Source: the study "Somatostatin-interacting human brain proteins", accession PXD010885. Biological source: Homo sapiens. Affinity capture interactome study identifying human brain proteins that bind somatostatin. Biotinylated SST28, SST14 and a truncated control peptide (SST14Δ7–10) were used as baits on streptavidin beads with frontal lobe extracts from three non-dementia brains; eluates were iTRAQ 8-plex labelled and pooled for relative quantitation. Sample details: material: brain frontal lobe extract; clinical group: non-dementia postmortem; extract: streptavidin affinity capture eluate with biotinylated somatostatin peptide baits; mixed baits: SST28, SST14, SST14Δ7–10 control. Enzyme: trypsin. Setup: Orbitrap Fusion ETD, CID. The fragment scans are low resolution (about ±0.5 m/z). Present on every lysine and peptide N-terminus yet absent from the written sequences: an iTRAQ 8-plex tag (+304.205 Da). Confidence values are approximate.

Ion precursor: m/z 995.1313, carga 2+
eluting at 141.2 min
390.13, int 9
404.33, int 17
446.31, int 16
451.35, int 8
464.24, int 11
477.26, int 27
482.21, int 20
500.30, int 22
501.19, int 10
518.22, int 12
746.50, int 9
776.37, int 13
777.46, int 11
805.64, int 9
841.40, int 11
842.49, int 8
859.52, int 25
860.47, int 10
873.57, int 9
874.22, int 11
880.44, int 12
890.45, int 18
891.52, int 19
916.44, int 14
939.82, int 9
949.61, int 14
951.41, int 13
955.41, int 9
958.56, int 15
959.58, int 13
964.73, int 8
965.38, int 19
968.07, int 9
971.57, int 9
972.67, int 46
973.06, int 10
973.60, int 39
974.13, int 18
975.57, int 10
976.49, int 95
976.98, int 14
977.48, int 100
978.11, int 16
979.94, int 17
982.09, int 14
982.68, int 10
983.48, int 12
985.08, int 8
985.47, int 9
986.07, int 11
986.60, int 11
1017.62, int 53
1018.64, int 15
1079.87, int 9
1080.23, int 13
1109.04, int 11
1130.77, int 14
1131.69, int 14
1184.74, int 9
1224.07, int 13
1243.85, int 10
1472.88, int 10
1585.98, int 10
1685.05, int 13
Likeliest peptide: VLGATLLPDLIQK
Probability correct: 99%
Modifications: only the fixed ones
Elemental formula: C78[13C]14H161N21[15N]2O24
Theoretical neutral mass: 1988.2495 Da
Explained intensity: 24%
Cleavages seen: 7 of 12
From protein: Puromycin-sensitive aminopeptidase (NPEPPS, P55786)
Protein positions: 782-794
Order not fixed by the main ion series: G3-T5, P8-D9, L10-Q12
Peak identities:
- b(1), 404.33
- y(1), 451.35
- b(5), 746.50
- y(4), 805.64
- b(6), 859.52
- b(6) 13C, 860.47
- b(7), 972.67
- precursor-H2O++, 986.07
- y(6), 1017.62
- y(6) 13C, 1018.64
- y(7), 1130.77
- b(9), 1184.74
- y(8), 1243.85
- y(11), 1472.88
- y(12), 1585.98